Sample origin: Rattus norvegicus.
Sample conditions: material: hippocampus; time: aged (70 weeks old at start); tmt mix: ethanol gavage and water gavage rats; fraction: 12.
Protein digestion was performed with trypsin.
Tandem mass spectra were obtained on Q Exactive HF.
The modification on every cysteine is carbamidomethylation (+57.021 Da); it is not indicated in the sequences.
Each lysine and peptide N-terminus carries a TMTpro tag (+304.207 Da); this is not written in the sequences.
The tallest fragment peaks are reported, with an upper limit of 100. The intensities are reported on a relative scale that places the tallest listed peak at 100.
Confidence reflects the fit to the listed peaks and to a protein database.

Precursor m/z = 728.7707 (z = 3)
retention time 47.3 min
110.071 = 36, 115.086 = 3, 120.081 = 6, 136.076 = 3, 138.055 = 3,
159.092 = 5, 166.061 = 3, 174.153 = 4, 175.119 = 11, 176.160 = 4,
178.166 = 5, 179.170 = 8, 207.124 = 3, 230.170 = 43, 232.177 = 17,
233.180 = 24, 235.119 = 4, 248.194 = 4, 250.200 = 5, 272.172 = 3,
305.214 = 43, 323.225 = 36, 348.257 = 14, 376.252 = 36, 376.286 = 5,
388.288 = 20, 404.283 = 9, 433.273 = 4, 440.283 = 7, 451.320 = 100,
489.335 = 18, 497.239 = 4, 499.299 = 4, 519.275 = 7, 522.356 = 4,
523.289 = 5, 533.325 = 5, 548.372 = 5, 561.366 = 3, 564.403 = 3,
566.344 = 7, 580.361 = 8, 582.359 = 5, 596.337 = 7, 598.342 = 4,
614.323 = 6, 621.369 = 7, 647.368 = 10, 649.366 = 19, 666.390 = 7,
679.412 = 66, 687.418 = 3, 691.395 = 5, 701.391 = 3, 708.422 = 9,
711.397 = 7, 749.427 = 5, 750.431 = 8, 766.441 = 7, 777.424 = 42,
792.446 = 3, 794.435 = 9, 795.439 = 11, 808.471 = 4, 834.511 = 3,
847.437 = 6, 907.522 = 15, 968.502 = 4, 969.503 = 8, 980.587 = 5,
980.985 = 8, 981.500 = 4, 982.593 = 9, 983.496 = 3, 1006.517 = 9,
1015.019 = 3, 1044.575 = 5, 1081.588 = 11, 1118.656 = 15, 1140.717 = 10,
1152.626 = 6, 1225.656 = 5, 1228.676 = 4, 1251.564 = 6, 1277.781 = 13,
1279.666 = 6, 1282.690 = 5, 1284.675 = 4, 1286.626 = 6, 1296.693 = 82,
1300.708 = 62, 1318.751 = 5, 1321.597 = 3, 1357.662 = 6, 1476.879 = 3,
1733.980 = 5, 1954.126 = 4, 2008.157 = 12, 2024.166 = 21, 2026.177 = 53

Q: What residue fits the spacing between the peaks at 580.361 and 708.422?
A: The spacing of 128.061 matches glutamine (Q), whose residue mass is 128.059.

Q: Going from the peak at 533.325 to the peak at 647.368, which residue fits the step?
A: Gap 114.043: asparagine (N), residue mass 114.043.

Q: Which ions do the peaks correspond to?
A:
- 451.320: y1
- 305.214: tag ion
- 110.071: Imm-H
- 907.522: b5
- 1277.781: y5
- 647.368: b3
- 1140.717: y4
- 404.283: b1
- 708.422: y3
- 794.435: b4
- 580.361: y2
- 766.441: a4
- 120.081: Imm-F
- 1044.575: b6
- 691.395: y3-NH3
- 533.325: b2
- 376.286: a1
- 1733.980: b9
- 687.418: y6-NH3++
- 1476.879: b7

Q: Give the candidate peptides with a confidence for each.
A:
#1 VENFIHKQEK: secure